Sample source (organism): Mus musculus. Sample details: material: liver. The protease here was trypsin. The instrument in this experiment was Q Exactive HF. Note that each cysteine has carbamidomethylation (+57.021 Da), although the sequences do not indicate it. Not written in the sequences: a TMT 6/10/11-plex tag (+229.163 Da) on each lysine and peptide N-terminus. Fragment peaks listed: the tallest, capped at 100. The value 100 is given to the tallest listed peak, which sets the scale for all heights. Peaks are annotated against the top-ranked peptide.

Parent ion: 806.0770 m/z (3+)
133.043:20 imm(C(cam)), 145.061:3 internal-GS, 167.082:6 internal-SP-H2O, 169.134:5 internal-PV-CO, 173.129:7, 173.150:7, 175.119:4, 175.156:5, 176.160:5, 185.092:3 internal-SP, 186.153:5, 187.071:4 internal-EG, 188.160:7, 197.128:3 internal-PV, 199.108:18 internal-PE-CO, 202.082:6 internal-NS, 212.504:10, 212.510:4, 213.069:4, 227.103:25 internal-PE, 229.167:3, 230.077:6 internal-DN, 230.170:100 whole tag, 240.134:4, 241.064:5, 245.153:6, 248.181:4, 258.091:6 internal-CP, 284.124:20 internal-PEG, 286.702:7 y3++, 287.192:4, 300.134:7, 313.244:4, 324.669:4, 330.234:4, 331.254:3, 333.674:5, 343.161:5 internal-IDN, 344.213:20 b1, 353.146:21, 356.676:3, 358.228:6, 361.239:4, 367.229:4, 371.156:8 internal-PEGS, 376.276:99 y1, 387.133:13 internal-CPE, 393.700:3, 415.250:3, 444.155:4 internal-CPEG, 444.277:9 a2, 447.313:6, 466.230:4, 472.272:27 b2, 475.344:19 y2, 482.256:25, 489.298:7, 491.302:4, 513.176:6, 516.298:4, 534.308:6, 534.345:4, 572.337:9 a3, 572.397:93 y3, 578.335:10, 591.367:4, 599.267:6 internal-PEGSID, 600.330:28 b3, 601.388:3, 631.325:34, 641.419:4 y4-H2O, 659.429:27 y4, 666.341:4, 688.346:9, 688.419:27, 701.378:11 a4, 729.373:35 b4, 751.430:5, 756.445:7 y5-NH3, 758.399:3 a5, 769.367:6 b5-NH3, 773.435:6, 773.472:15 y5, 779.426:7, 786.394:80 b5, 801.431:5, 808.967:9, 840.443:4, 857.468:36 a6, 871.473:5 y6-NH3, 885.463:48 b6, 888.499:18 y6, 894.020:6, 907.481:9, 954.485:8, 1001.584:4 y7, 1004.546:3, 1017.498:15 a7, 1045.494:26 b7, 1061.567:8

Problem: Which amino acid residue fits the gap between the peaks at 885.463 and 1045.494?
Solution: The observed gap, 160.031, agrees with the residue mass of cysteine (C) with carbamidomethylation, 160.031.

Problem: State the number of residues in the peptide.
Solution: The peptide is 18 residues long.

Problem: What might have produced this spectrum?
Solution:
  NQQEGVCPEGSIDNSPVK - high, 99%

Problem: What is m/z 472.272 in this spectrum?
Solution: It is b2 at m/z 472.272: the first 2 residues (NQ), charge 1+.

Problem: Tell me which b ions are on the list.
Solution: b1, b2, b3, b4, b5, b6 and b7.

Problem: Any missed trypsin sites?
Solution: Missed cleavages: none.